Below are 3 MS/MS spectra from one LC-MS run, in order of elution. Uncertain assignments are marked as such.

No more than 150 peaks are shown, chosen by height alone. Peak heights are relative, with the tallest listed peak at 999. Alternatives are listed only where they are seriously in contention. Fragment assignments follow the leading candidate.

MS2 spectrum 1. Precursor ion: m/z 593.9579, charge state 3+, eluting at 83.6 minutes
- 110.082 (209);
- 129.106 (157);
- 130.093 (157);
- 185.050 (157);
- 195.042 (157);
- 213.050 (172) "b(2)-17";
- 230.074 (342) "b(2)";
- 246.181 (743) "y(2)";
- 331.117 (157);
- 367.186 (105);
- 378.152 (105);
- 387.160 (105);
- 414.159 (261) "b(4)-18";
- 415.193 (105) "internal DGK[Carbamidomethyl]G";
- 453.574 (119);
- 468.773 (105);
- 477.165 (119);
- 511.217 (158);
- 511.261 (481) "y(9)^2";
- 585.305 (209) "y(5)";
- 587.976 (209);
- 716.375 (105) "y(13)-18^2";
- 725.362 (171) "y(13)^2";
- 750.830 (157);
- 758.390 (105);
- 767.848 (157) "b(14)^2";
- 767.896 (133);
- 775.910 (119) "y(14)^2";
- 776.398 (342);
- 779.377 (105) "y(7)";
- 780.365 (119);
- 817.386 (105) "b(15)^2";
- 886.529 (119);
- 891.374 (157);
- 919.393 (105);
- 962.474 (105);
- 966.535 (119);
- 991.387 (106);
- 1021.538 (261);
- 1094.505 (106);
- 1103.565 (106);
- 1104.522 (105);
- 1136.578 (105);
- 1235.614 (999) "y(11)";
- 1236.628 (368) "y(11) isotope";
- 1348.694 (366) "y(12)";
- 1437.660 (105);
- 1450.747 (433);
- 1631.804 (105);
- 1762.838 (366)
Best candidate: DNTTIVDGK[Carbamidomethyl]GHSHDVK (prob. 40%); else DNTTIVDGKGH[Carbamidomethyl]SHDVK (prob. 30%)
The fragments leave the site open.

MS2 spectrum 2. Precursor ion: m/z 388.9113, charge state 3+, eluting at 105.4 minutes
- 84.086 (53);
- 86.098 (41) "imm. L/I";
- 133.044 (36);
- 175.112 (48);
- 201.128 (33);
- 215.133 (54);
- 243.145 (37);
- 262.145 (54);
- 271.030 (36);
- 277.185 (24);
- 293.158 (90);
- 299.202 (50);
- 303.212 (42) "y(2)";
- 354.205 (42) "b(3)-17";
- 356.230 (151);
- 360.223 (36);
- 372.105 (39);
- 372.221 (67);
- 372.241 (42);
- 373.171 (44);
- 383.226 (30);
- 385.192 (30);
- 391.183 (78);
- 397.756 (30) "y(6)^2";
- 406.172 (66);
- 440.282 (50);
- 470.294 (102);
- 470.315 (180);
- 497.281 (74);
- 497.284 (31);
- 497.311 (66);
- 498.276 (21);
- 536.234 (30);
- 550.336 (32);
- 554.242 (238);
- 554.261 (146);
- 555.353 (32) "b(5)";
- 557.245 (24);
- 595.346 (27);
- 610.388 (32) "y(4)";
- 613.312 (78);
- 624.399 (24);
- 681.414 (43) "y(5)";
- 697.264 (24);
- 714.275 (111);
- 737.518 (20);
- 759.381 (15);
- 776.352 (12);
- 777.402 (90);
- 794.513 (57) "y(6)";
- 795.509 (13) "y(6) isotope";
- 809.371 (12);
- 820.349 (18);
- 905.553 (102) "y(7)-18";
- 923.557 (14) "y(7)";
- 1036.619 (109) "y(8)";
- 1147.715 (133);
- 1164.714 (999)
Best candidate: KLELALH[Carbamidomethyl]KR (prob. 25%)

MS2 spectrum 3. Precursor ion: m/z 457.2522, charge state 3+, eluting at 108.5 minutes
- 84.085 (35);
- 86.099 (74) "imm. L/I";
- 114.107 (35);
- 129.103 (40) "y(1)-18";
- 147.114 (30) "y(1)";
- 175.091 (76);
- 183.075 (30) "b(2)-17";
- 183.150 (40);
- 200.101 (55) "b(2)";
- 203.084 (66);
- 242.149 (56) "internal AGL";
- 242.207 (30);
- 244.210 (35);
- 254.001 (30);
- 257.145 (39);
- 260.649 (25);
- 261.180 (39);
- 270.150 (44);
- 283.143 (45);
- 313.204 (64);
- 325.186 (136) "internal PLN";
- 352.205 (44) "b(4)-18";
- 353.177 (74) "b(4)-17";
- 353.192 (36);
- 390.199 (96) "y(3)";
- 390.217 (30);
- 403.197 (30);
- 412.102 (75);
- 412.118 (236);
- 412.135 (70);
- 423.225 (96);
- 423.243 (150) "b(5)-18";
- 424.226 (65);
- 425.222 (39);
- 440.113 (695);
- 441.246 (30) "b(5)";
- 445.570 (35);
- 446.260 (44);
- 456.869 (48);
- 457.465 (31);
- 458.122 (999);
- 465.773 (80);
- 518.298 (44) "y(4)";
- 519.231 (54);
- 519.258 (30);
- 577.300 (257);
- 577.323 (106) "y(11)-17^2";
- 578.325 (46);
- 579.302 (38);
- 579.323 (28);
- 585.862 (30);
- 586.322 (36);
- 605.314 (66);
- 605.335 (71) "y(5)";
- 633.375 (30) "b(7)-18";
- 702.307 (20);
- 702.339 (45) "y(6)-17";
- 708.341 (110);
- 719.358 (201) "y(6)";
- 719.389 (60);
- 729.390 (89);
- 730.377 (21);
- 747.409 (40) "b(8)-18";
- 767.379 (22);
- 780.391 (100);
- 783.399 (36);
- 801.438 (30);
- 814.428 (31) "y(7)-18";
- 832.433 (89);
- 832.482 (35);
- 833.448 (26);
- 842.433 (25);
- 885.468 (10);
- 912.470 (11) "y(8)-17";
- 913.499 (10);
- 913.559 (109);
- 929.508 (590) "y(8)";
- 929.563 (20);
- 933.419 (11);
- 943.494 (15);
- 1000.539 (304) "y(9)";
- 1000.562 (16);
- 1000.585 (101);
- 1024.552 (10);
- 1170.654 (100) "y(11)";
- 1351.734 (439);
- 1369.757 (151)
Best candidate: QAGLAPLNSKGE[Carbamidomethyl]K (prob. 70%)

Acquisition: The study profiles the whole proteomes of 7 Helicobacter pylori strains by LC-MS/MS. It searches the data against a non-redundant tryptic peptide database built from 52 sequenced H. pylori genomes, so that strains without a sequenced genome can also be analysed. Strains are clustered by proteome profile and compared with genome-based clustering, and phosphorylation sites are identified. The sample: organism: Helicobacter pylori. The proteins underwent trypsin digestion.